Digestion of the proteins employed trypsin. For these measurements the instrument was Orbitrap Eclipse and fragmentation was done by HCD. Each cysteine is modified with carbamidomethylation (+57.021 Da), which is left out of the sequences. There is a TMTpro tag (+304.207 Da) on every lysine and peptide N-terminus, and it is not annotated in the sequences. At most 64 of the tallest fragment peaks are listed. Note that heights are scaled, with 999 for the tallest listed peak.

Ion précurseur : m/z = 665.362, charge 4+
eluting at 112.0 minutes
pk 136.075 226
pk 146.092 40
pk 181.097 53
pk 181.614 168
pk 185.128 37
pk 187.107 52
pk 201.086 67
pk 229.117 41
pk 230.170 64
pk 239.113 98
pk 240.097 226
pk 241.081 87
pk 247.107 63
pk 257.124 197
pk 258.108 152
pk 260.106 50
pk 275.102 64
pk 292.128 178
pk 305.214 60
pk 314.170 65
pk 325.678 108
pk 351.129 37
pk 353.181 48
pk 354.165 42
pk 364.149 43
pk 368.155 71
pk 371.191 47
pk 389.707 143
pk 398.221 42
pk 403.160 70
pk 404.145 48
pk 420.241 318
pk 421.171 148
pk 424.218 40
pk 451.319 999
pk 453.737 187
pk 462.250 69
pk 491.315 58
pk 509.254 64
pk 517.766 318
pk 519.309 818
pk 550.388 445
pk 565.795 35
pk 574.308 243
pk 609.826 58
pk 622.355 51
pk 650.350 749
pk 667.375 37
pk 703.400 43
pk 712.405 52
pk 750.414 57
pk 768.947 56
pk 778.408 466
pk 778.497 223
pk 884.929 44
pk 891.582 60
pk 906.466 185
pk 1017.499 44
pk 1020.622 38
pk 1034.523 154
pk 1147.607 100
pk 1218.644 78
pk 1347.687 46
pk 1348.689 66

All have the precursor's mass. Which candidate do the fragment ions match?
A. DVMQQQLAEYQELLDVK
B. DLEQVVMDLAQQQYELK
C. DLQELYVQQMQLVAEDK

A
Ion matches (b and y): 14 for A, 2 for B and 2 for C.

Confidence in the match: confident, 99%
Peaks accounted for: 451.32 y(1) +K, 550.39 y(2) +V, 778.50 y(4) +LD, 891.58 y(5) +L, 1020.62 y(6) +E, 420.24 b(1) +D, 519.31 b(2) +V, 650.35 b(3) +M, 778.41 b(4) +Q, 906.47 b(5) +Q, 1034.52 b(6) +Q, 1147.61 b(7) +L, 1218.64 b(8) +A, 1347.69 b(9) +E, 1017.50 b(6)-NH3, 491.32 a(2), 622.36 a(3), 750.41 a(4), 185.13 internal LA, 201.09 internal AE, 229.12 internal LD, 240.10 internal QE-H2O, 257.12 internal QQ, 258.11 internal QE, 260.11 internal MQ, 292.13 internal YQ, 314.17 internal LAE, 353.18 internal QEL-H2O, 364.15 internal AEY, 371.19 internal QEL, 403.16 internal EYQ-H2O, 421.17 internal EYQ, 136.08 immonium Y, 305.21 cleaved tag, 1348.69 b(9) 13C